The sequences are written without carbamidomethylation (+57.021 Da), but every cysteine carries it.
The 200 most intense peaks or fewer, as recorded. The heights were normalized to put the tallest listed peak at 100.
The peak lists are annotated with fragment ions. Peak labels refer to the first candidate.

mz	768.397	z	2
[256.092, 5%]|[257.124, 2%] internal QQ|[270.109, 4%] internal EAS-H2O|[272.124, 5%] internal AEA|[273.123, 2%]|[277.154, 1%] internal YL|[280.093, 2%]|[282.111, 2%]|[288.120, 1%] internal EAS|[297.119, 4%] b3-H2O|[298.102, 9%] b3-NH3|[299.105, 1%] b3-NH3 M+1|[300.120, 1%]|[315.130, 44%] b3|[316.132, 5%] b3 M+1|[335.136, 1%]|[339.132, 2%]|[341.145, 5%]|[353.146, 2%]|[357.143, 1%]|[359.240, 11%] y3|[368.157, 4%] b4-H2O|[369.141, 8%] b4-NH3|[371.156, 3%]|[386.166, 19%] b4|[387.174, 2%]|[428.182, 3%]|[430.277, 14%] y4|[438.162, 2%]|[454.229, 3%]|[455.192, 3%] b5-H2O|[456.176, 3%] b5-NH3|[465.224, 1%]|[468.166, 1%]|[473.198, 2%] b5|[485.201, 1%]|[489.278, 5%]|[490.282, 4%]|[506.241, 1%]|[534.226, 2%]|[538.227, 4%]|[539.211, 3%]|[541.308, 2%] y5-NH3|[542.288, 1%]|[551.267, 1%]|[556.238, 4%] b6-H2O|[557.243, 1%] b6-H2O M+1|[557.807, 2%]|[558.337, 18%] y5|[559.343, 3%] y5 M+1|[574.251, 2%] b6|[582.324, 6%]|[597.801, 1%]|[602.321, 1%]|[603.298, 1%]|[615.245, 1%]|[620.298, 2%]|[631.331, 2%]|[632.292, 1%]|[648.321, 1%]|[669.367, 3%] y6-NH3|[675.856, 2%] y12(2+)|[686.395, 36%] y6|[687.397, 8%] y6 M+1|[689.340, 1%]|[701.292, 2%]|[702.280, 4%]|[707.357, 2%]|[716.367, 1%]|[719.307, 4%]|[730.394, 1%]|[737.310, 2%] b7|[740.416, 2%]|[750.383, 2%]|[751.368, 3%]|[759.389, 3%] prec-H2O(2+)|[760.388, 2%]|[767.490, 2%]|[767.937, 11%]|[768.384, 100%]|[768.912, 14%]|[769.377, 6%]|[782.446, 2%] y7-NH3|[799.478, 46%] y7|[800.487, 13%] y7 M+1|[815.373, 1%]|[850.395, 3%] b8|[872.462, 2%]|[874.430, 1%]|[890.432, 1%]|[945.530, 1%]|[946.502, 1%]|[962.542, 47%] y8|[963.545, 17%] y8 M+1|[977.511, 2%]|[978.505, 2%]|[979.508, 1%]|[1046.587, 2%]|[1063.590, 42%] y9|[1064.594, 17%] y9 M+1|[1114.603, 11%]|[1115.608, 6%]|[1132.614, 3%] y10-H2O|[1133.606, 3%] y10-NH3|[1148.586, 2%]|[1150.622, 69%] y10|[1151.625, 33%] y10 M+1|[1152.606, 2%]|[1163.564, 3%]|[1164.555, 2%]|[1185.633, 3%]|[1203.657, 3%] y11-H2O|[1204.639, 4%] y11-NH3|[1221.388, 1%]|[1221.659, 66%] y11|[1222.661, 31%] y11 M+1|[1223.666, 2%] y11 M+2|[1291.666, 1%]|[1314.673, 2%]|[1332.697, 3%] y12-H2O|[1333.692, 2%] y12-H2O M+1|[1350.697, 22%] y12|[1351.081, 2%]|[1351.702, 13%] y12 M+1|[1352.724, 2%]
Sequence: NAEASTYLQQALAR
Confidence in the match: 0.99
Elemental formula: C65H106N20O23
Bonds covered: 10 of 13
Organism: Myxococcus xanthus
Observed mass: 1534.779 Da
Stretches of unproven order: N1-A2, L12-R14

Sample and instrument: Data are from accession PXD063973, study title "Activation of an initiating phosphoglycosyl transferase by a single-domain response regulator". Taxon: Myxococcus xanthus DK 1622. enzyme=trypsin. Precursors were fragmented using HCD; instrument: Orbitrap Exploris 480.